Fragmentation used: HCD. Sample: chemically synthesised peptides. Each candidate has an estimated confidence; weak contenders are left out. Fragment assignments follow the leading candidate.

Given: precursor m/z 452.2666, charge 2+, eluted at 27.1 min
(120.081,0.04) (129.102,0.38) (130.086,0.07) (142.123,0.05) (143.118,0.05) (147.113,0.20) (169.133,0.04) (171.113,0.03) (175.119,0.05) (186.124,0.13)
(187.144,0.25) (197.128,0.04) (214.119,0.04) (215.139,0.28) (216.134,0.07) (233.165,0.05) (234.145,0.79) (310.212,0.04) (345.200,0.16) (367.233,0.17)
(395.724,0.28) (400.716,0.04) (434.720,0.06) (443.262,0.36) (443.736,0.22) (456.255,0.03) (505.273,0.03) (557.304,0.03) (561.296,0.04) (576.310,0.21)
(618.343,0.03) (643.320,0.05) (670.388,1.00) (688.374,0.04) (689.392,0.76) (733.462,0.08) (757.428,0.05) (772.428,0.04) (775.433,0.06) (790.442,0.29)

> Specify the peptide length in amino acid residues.
The peptide has 8 residues.

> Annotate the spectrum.
y1-H2O+ (129.102), y1-NH3+ (130.086), y1+ (147.113), a2+ (187.144), b2-H2O+ (197.128), b2+ (215.139), y2-H2O+ (216.134), y2+ (234.145), b3-H2O+ (310.212), y6++ (345.200), y7++ (395.724), prec-H2O++ (443.262), internal-LARD (456.255), y4+ (505.273), y5+ (576.310), b6+ (670.388), y6+ (689.392), b7+ (757.428), y7-H2O+ (772.428), y7+ (790.442)

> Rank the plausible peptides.
LTLARDSK, probability 99%